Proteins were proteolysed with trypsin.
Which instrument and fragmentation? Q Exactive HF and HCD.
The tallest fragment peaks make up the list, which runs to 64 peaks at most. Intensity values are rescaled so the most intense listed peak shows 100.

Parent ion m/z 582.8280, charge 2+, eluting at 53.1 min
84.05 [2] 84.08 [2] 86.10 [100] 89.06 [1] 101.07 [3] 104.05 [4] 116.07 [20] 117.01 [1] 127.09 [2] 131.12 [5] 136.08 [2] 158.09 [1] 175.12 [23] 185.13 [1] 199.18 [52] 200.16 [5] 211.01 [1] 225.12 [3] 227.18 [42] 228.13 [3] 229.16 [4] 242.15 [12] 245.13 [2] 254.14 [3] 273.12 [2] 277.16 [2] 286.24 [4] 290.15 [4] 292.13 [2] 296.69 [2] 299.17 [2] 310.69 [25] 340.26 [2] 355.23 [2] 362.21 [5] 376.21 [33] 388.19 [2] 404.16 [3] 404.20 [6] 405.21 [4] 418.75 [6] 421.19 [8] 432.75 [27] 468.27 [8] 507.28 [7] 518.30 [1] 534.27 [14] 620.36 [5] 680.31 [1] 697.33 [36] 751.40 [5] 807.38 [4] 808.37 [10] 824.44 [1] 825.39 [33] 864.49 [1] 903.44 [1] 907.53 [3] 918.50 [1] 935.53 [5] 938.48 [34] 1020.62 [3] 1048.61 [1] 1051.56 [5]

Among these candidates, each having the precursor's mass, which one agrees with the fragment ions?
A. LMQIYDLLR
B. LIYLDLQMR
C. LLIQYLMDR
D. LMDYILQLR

The answer is C.

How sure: firm
Assigned peaks: 175.12 -> y1; 290.15 -> y2; 421.19 -> y3; 534.27 -> y4; 697.33 -> y5; 825.39 -> y6; 938.48 -> y7; 1051.56 -> y8; 227.18 -> b2; 340.26 -> b3; 158.09 -> y1-NH3; 273.12 -> y2-NH3; 404.16 -> y3-NH3; 680.31 -> y5-NH3; 807.38 -> y6-H2O; 808.37 -> y6-NH3; 404.20 -> y6-H2O²⁺; 199.18 -> a2; 242.15 -> internal IQ; 245.13 -> internal LM; 277.16 -> internal YL; 292.13 -> internal QY; 355.23 -> internal LIQ; 405.21 -> internal IQY; 518.30 -> internal LIQY; 84.05 -> imm Q-NH3; 86.10 -> imm L/I; 101.07 -> imm Q; 104.05 -> imm M; 136.08 -> imm Y